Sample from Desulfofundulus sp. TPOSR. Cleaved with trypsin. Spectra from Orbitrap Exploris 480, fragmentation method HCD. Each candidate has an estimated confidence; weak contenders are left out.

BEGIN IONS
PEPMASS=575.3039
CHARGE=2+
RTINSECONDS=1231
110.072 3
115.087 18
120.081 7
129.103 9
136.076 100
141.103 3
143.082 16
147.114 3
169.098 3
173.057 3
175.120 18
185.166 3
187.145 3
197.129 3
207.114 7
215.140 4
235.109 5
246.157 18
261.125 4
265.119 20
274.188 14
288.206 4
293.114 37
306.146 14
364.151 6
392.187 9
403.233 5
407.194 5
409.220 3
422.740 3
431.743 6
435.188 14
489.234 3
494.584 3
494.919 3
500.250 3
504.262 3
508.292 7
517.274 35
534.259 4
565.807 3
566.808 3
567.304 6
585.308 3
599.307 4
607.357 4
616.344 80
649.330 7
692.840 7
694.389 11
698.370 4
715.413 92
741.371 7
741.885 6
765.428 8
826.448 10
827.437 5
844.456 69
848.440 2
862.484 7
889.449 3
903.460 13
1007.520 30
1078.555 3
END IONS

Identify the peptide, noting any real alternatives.
AAYEVVNEVR
Estimated confidence: confident

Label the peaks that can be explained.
{"y1": 175.12, "y2": 274.19, "y3": 403.23, "y4": 517.27, "y5": 616.34, "y6": 715.41, "y7": 844.46, "y8": 1007.52, "y8++": 504.26, "y9": 1078.56, "b2": 143.08, "b3": 306.15, "b4": 435.19, "b5": 534.26, "y4-NH3": 500.25, "y7-H2O": 826.45, "y7-NH3": 827.44, "a2": 115.09, "a4": 407.19, "internal-AY-CO": 207.11, "internal-AY": 235.11, "internal-YE-CO": 265.12, "internal-YE": 293.11, "internal-AYE": 364.15, "immonium Y": 136.08}